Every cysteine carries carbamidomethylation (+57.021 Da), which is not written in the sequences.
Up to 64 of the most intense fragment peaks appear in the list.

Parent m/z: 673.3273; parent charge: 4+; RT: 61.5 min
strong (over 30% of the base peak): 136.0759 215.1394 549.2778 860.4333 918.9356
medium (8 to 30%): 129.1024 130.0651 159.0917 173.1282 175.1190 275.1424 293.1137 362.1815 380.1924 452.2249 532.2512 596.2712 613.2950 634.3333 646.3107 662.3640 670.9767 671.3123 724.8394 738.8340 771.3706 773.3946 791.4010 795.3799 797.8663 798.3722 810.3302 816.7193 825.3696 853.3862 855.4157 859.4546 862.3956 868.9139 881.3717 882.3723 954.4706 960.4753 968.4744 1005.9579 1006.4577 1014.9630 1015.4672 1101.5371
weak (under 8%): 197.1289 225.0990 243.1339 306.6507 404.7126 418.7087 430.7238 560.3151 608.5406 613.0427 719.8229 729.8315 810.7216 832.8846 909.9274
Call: not identified
Neutral mass: 2689.280 Da

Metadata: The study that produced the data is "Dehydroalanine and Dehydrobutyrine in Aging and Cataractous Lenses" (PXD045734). The sample originates from Homo sapiens. Sample conditions: material: lens fiber cells; extract: urea-soluble fraction; lens region: inner nucleus. Protease: trypsin. Instrument used: Q Exactive. Fragmentation used: HCD.